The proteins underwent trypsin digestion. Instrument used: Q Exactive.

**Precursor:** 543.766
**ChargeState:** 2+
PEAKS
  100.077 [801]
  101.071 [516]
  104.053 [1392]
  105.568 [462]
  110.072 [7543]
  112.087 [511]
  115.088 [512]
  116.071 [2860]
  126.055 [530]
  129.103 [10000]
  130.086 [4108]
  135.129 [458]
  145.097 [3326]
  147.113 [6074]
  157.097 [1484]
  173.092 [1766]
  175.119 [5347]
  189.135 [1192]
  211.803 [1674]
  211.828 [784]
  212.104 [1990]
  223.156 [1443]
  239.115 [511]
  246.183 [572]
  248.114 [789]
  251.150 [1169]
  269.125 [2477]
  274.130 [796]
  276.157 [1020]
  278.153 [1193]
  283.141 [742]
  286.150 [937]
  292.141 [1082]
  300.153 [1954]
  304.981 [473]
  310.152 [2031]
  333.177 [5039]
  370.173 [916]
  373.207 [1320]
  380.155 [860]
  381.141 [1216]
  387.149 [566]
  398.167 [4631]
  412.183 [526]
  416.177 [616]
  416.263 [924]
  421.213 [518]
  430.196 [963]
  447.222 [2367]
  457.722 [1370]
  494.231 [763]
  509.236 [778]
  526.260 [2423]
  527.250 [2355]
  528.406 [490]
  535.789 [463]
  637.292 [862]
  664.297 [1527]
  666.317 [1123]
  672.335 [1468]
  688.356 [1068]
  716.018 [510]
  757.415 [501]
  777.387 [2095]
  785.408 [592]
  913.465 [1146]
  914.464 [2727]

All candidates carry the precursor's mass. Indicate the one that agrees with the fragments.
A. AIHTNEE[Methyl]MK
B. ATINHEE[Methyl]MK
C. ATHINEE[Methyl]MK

Answer: C

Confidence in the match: strong, 90%
Matched peaks:
mz,ion
129.103,y(1)-H2O
110.072,immonium H
147.113,y(1)
130.086,y(1)-NH3
145.097,a(2)
777.387,y(6)
310.152,b(3)
173.092,b(2)
664.297,y(5)
104.053,immonium M
457.722,y(7)^2
278.153,y(2)
666.317,b(6)
292.141,b(3)-H2O
387.149,internal NEE[Methyl]
421.213,y(3)